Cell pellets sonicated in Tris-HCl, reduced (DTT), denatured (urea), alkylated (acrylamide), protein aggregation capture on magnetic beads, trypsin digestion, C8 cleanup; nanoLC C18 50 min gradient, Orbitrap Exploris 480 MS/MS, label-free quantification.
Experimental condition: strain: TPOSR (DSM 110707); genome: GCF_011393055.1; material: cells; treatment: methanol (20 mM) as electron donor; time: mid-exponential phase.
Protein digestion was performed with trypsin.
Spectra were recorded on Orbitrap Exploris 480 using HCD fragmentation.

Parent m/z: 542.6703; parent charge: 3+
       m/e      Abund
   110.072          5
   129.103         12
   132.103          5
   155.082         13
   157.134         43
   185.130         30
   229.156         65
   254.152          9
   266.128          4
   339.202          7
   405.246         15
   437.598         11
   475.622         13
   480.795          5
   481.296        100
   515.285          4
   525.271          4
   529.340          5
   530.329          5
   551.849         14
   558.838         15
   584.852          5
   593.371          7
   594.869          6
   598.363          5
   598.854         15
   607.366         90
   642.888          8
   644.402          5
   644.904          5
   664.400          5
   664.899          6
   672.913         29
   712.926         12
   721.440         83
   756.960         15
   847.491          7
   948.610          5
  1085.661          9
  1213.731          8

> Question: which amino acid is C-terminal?
The residue is leucine or isoleucine (L/I).

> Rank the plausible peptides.
1) IAPGVITRKPVHQPL, 99%

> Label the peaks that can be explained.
{"immonium H": 110.07, "y1": 132.10, "int PG": 155.08, "a2": 157.13, "b2": 185.13, "y2": 229.16, "int PGV": 254.15, "int HQ": 266.13, "b4": 339.20, "y13³⁺": 481.30, "y10²⁺": 594.87, "y11²⁺": 644.40, "y11²⁺ iso1": 644.90, "y12-NH3²⁺": 664.40, "y12-NH3²⁺ iso1": 664.90, "y12²⁺": 672.91, "y13-NH3²⁺": 712.93, "y13²⁺": 721.44, "y14²⁺": 756.96}